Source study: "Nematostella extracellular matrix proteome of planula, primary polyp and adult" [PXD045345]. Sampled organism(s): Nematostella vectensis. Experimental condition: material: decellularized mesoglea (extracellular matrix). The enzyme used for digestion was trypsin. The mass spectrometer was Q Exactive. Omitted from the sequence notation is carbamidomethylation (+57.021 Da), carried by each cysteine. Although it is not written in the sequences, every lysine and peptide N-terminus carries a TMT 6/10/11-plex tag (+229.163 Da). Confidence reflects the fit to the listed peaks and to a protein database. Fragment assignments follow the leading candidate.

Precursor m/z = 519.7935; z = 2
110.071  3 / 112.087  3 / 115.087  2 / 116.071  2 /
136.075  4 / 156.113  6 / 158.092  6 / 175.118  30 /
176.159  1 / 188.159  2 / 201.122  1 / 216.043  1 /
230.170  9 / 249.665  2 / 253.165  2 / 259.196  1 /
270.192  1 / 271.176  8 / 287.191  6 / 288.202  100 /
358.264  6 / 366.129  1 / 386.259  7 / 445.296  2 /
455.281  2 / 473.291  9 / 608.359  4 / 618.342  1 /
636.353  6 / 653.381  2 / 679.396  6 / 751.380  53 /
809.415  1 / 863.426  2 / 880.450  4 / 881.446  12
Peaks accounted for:
288.202,y2
751.380,b5
175.118,y1
230.170,whole tag
473.291,b3
271.176,y2-17
386.259,b2
287.191,b1
358.264,a2
158.092,y1-17
636.353,b4
608.359,a4
136.075,imm. Y
112.087,imm. R-17
445.296,a3
455.281,b3-18
259.196,a1
366.129,SYD internal
270.192,y2-18
618.342,b4-18
Leading candidate: GVSYDIR, 99%
Theoretical neutral mass: 1037.5708 Da | Precursor mass error: +1.5 ppm | Explained intensity: 84% | Cleavages seen: 6 of 6 | Order not fixed by the main ion series: none